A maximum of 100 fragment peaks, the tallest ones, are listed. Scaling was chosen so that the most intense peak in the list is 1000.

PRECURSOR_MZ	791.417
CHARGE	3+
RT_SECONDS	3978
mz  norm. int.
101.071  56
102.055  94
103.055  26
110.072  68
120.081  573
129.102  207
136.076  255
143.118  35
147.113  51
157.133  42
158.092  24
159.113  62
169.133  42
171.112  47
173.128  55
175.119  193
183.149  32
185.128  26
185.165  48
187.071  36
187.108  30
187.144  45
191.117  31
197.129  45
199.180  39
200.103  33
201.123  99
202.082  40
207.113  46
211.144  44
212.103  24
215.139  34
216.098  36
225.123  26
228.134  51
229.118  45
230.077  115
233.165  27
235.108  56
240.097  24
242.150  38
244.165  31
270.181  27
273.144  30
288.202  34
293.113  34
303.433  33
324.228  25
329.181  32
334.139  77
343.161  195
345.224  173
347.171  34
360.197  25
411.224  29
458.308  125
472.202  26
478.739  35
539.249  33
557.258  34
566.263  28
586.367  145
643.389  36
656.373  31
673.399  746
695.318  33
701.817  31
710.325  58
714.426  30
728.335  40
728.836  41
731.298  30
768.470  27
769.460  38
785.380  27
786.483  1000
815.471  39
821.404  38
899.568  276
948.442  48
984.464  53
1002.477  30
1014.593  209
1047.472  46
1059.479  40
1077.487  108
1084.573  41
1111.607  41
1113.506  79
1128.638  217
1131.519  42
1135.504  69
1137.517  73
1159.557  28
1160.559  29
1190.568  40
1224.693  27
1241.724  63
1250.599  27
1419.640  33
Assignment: FSIK[Hex]SNYELNDILSQLGIR
ID confidence: 0.90
Elemental formula: C105H170N26O36
Theoretical neutral mass: 2371.2271 Da
Intensity explained: 71%
Measured neutral mass: 2371.229 Da
Residues the ladder does not order: F1-S2, I3-Y7
Explained peaks: 101.07 -> imm(Q), 102.06 -> imm(E), 120.08 -> imm(F), 136.08 -> imm(Y), 143.12 -> internal LG-CO, 158.09 -> y1-NH3, 171.11 -> internal LG, 173.13 -> internal SI-CO, 175.12 -> y1, 201.12 -> internal SI, 202.08 -> internal SN, 207.11 -> a2, 216.10 -> internal SQ, 228.13 -> internal LN, 229.12 -> internal DI, 230.08 -> internal ND, 235.11 -> b2, 242.15 -> internal QL, 288.20 -> y2, 293.11 -> internal YE, 329.18 -> internal LSQ, 343.16 -> internal LND, 345.22 -> y3, 458.31 -> y4, 472.20 -> internal ELND, 557.26 -> b8-H2O^2, 566.26 -> b8^2, 586.37 -> y5, 656.37 -> y6-NH3, 673.40 -> y6, 728.34 -> b11-H2O^2, 728.84 -> b11-H2O^2 isotope, 768.47 -> y7-H2O, 769.46 -> y7-NH3, 786.48 -> y7, 821.40 -> b6-H2O, 899.57 -> y8, 984.46 -> b7-H2O, 1002.48 -> b7, 1014.59 -> y9, 1111.61 -> y10-NH3, 1113.51 -> b8-H2O, 1128.64 -> y10, 1131.52 -> b8, 1224.69 -> y11-NH3, 1241.72 -> y11

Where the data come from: Protein digestion was performed with trypsin. Spectra were acquired on Q Exactive HF-X.